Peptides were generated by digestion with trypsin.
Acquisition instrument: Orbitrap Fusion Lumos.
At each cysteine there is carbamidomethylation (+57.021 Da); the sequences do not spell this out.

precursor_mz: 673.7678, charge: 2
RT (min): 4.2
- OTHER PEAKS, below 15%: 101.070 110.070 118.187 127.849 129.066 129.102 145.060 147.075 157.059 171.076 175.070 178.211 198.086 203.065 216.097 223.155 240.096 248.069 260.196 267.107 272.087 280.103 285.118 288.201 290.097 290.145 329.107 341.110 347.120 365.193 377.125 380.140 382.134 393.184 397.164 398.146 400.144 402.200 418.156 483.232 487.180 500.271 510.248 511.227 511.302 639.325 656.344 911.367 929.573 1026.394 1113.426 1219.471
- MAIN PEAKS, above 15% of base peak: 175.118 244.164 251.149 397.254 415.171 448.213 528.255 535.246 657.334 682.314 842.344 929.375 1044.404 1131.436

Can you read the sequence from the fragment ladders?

A neutral mass of 1345.521 Da follows from the precursor at m/z 673.7678 with charge 2+.

y series, C-terminal end first, starting from the mass of water plus a proton (19.018):
y1 175.118: +156.100 = R
y2 290.145: +115.027 = D
y4 448.213: +158.068 = possibly A + S, or G + T
y5 535.246: +87.033 = S
y6 682.314: +147.068 = F
y7 842.344: +160.030 = C(+57.02)
y8 929.375: +87.031 = S
y9 1044.404: +115.029 = D
y10 1131.436: +87.032 = S
The whole peptide (MH+) lies 215.09 above the last y ion, matching possibly N + T, or Q + S

The b-ion series, read from the N-terminus, with a start of 1.007 (one proton):
b ion 129.066: +128.059 = possibly Q, or A + G
b ion 216.097: +87.031 = S
b ion 418.156: +202.059 = possibly A + M, or D + S

What the steps support is (128.059 Da)SSDSCFS(158.068 Da)DR; they leave the rest open.

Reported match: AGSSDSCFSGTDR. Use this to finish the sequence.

Gap 128.059 -> AG (128.059)
Gap 158.068 -> GT (158.069)
The whole peptide comes to 1345.520 Da, against 1345.521 measured.

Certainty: 99%
What each peak is:
101.070,a2
129.066,b2
145.060,GS internal
147.075,SS-CO internal
157.059,SS-H2O internal
175.070,SS internal
175.118,y1
198.086,b3-H2O
203.065,SD internal
216.097,b3
248.069,SC internal
272.087,SSD-H2O internal
285.118,b4-H2O
290.097,SSD internal
290.145,y2
347.120,GSSD internal
400.144,b5-H2O
418.156,b5
448.213,y4
487.180,b6-H2O
535.246,y5
682.314,y6
842.344,y7
911.367,y8-H2O
929.375,y8
1026.394,y9-H2O
1044.404,y9
1113.426,y10-H2O
1131.436,y10